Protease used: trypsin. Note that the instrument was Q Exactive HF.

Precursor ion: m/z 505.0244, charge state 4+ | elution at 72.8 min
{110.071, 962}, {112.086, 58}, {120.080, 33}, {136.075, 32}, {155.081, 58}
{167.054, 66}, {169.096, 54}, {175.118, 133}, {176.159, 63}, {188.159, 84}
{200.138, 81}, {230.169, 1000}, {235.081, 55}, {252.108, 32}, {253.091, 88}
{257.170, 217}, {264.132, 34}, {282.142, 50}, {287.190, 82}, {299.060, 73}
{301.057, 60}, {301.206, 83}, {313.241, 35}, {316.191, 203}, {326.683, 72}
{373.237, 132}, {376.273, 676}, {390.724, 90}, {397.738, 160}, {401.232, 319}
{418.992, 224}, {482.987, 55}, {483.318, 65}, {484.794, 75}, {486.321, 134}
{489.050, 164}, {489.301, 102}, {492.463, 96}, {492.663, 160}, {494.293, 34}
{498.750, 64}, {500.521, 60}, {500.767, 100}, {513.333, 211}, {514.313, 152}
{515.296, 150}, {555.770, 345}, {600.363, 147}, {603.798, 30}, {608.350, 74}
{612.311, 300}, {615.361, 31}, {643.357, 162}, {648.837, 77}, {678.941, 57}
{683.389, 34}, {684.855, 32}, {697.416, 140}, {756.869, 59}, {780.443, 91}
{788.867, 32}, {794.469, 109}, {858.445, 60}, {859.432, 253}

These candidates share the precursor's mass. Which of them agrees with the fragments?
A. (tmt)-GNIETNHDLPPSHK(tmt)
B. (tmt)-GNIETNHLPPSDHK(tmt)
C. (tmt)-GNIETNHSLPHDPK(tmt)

A

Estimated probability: 99%
Interpreted peaks:
* 110.071 = immonium H
* 230.169 = cleaved tag
* 252.108 = int(NH)
* 253.091 = int(HD)
* 257.170 = y2++
* 264.132 = int(PPS-H2O)
* 282.142 = int(PPS)
* 287.190 = b1
* 373.237 = a2
* 376.273 = y1
* 397.738 = y5++
* 401.232 = b2
* 486.321 = a3
* 500.521 = parent-H2O++++
* 500.767 = parent-NH3++++
* 513.333 = y2
* 514.313 = b3
* 555.770 = b8++
* 600.363 = y3
* 603.798 = b9-NH3++
* 612.311 = b9++
* 615.361 = a4
* 643.357 = b4
* 697.416 = y4
* 794.469 = y5
* 858.445 = b6